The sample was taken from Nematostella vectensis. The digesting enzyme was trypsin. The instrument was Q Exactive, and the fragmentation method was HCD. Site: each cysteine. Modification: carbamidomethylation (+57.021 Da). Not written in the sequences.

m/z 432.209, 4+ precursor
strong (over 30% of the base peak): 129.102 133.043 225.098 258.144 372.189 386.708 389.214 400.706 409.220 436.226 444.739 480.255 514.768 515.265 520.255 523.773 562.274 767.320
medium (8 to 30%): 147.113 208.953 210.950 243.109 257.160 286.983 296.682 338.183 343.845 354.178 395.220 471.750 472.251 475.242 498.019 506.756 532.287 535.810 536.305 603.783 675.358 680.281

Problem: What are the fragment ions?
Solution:
  147.113 y1 +K
  389.214 y3 +NQ
  520.255 y4 +M
  680.281 y5 +C
  767.320 y6 +S
  409.220 b7 2+
  444.739 b8 2+ +A
  480.255 b9 2+ +A
  523.773 b10 2+ +S
  603.783 b11 2+ +C
  129.102 y1-H2O
  257.160 y2-H2O
  258.144 y2-NH3
  372.189 y3-NH3
  400.706 b7-NH3 2+
  436.226 b8-NH3 2+
  471.750 b9-NH3 2+
  514.768 b10-H2O 2+
  515.265 b10-NH3 2+
  243.109 int. NQ
  338.183 int. THV
  475.242 int. THVH
  133.043 imm. C(cam)
  472.251 b9-NH3 2+ 13C

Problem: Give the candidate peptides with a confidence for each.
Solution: {"KVDTHVHAASCMNQK": 0.99}

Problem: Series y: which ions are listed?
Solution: y1, y3, y4, y5 and y6.